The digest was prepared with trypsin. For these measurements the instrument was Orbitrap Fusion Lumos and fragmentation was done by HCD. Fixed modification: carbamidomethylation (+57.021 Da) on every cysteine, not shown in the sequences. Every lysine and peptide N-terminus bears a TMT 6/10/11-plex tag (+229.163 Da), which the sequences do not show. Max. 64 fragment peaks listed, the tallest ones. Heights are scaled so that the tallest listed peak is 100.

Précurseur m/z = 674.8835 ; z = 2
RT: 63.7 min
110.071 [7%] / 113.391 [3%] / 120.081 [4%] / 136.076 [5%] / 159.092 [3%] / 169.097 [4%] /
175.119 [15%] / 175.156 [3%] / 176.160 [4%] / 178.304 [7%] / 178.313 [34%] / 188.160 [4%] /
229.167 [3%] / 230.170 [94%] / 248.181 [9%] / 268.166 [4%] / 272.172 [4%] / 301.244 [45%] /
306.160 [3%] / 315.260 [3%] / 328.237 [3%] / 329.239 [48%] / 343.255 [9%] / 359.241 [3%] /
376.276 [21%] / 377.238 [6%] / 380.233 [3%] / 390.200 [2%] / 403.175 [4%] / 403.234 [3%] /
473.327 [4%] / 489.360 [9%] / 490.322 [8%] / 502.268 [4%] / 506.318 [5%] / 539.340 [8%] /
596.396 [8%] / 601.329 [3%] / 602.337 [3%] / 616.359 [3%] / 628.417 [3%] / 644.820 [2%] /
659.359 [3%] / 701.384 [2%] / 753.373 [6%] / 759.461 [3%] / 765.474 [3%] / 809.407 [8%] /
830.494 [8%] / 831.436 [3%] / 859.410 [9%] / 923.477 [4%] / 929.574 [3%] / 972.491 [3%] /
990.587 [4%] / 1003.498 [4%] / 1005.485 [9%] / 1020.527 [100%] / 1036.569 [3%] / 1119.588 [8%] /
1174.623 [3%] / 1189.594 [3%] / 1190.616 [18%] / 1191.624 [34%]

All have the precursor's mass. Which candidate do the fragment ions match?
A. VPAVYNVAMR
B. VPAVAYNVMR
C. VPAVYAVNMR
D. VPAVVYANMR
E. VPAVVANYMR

VPAVYAVNMR, labeled C. The b and y ions that match come to 8 for A, 8 for B, 10 for C, 8 for D and 7 for E.

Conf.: 99%
Assignments: immonium Y 136.076 | y1 175.119 | whole tag 230.170 | int. PAV 268.166 | a1 301.244 | y2 306.160 | b1 329.239 | y3-NH3 403.175 | int. PAVYA 502.268 | b4 596.396 | y6 753.373 | b5 759.461 | b6 830.494 | y8 923.477 | b7 929.574 | y9-NH3 1003.498 | y9 1020.527